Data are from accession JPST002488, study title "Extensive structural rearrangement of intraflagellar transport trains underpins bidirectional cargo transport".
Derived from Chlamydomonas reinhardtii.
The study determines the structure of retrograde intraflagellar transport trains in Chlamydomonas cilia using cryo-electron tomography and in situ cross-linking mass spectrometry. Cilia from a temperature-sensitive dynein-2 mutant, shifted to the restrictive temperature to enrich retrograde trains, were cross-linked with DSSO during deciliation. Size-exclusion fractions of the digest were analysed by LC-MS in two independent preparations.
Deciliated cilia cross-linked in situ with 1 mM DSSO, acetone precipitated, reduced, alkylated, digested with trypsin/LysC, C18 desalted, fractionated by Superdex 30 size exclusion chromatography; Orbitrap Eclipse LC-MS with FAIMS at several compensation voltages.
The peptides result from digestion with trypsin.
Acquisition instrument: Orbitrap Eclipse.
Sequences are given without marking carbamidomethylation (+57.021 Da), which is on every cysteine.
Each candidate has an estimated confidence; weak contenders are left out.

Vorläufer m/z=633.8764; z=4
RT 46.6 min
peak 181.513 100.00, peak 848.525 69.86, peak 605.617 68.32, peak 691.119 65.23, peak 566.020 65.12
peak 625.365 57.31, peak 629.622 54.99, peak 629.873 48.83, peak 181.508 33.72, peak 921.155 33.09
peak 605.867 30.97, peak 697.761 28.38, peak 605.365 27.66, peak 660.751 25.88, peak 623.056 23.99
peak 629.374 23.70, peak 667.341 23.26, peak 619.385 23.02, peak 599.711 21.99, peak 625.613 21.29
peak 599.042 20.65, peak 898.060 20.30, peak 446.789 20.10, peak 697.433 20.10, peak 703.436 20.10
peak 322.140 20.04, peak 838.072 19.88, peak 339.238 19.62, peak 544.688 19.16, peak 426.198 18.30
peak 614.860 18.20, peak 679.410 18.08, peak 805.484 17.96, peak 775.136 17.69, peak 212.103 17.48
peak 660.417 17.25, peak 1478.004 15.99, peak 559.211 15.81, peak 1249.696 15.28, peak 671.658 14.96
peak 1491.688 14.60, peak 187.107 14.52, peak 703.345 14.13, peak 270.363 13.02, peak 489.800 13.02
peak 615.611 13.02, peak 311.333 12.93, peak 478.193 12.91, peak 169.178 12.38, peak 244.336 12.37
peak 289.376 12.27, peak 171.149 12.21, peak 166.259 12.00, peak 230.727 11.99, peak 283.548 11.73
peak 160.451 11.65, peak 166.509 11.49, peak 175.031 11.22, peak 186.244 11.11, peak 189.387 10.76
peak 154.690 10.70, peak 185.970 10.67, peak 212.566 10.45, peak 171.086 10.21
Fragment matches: y5 = 619.385, y7 +SV = 805.484, y12++ = 679.410, y15++ +PLK = 848.525, y15+++ = 566.020, y16++ +V = 898.060, y16+++ = 599.042, y18+++ +LA = 660.417, y22++++ = 605.365, b2 +NP = 212.103, b4 +DV = 426.198, b6 +QL = 667.341, precursor-H2O++++ = 629.374, precursor-NH3++++ = 629.622, int. PLK = 339.238, y22++++ M+1 = 605.617, y22++++ M+2 = 605.867, precursor-NH3++++ M+1 = 629.873, y18+++ M+1 = 660.751
Likeliest peptide: NPDVQLAVPLKPLKDVSVVLM(ox)IK, 90%
Monoisotopic mass: 2531.4761 Da; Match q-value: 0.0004; Taxon: Chlamydomonas reinhardtii; Precursor neutral mass: 2531.476 Da; Order not fixed by the main ion series: D3-V4, P9-K11, P12-V16, S17-V18, V19-K23